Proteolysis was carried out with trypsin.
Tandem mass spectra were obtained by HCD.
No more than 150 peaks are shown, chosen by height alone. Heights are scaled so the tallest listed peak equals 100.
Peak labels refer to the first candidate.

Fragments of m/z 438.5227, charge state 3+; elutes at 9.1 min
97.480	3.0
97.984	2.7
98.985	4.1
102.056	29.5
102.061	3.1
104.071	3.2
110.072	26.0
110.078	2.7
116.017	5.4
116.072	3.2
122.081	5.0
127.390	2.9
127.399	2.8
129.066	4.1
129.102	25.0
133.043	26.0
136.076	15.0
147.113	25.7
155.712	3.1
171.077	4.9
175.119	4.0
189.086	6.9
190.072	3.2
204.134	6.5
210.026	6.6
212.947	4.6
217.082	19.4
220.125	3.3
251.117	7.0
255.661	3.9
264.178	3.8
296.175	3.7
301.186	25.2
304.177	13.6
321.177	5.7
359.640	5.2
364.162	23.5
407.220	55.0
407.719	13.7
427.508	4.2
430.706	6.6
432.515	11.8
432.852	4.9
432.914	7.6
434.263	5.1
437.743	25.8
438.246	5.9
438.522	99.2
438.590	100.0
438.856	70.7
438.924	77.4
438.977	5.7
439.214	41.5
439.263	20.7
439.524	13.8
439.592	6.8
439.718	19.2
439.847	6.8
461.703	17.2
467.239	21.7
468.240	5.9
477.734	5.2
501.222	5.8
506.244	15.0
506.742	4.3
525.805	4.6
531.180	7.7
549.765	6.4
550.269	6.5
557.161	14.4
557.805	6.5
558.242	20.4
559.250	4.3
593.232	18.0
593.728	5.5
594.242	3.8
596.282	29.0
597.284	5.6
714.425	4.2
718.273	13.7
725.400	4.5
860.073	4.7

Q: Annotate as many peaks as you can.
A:
| m/z | ion |
|---|---|
| 147.11 | y1 |
| 204.13 | y2 |
| 364.16 | y3 |
| 501.22 | y4 |
| 251.12 | y4^2 |
| 558.24 | y5 |
| 718.27 | y6 |
| 359.64 | y6^2 |
| 304.18 | b2 |
| 467.24 | b3 |
| 596.28 | b4 |
| 129.10 | y1-H2O |
| 432.52 | precursor-H2O^3 |
| 438.52 | precursor^3 |
| 102.06 | immonium E |
| 110.07 | immonium H |
| 133.04 | immonium C(cam) |
| 136.08 | immonium Y |
| 432.85 | precursor-H2O^3 M+1 |
| 438.86 | precursor^3 M+1 |
| 468.24 | b3 M+1 |
| 559.25 | y5 M+1 |
| 597.28 | b4 M+1 |

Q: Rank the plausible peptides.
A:
1) RFYEC[Carbamidomethyl]GHC[Carbamidomethyl]GK (99%)

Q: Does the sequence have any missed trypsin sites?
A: The number of missed sites is 1: after R1.

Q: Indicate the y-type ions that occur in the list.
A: y1, y2, y3, y4, y5 and y6.

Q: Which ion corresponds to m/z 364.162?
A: It is y3 at m/z 364.162: the last 3 residues (CGK), charge 1+.

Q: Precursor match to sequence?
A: m/z calculated: 438.5220. Resulting error: +1.6 ppm.